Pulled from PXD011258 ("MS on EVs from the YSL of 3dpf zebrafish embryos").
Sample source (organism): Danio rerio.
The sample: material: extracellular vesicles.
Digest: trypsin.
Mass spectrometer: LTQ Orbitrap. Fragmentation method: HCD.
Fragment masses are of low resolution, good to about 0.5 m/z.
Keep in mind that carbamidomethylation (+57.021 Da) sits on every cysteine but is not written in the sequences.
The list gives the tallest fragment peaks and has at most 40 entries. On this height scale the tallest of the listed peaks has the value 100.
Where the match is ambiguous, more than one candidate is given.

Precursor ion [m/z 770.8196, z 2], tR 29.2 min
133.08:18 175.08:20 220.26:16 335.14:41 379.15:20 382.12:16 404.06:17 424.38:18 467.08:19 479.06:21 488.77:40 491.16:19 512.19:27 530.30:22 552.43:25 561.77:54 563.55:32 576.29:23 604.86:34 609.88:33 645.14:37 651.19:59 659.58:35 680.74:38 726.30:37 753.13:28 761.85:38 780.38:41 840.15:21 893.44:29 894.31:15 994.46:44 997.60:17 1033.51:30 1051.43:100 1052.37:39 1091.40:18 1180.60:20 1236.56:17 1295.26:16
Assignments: 175.08 y1 +R, 335.14 y2 +C, 491.16 y4 +GV, 651.19 y5 +C, 780.38 y6 +E, 893.44 y7 +L, 994.46 y8 +T, 1051.43 y9 +G, 1236.56 y11 +GQ, 530.30 b6-NH3, 133.08 a1, 1033.51 y9-H2O or b10-NH3, 761.85 precursor-H2O^2, 894.31 y7 iso1, 1052.37 y9 iso1
Best hit: CSGGQGTLECGVCR
Estimated probability: 99%
Runners-up: nothing close
Modified residues: only the fixed ones | Elemental formula: C57H97N21O23S3 | Backbone bonds with an ion: 9 of 13 | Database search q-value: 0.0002 | Residues whose order the peaks leave open: C1-G3, G4-Q5, G11-V12